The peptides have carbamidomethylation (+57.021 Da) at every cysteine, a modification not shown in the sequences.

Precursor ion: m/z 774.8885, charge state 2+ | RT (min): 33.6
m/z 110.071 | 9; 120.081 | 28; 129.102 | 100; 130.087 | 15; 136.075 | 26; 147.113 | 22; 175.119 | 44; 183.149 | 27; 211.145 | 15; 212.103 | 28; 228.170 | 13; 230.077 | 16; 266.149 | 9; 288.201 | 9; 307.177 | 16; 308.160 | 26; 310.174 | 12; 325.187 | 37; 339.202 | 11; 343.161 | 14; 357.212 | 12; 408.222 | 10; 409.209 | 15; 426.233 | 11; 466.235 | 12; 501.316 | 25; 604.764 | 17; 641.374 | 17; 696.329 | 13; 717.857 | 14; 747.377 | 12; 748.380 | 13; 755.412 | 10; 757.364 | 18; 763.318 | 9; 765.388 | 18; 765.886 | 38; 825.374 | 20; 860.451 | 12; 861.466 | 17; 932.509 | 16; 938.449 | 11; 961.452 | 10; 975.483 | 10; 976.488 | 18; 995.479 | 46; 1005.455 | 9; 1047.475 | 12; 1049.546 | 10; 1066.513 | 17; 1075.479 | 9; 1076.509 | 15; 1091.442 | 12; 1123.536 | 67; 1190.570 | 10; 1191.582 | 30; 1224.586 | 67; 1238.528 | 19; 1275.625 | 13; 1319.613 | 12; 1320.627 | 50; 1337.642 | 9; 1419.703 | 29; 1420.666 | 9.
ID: NPLTGAGIETEQYR
Posterior probability: 0.99
Mass error: +2.9 ppm; Bonds covered: 11 of 13; Source protein: Uncharacterized protein (PSYICH_LOCUS12033, A0A9P0D5G4); Location: 122-135; Protein's organism: Psylliodes chrysocephalus; Observed mass: 1547.762 Da; Order not shown by the fragments: T10-E11, Q12-Y13
What each peak is: 136.075: Imm-Y, 175.119: y1, 183.149: internal PL-CO, 211.145: internal PL, 212.103: b2, 307.177: b3-H2O, 308.160: b3-NH3, 325.187: b3, 408.222: b4-H2O, 409.209: b4-NH3, 426.233: b4, 466.235: y3, 696.329: y5, 717.857: y13²⁺, 765.886: parent-H2O²⁺, 825.374: y6, 938.449: y7, 995.479: y8, 1066.513: y9, 1123.536: y10, 1224.586: y11

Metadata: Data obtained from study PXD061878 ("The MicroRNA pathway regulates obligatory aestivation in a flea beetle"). Sample organism: Psylliodes chrysocephalus. Experimental condition: material: whole body, adult females (pool of 4). The sample was digested using trypsin. Fragment spectra were generated by HCD and measured on Q Exactive.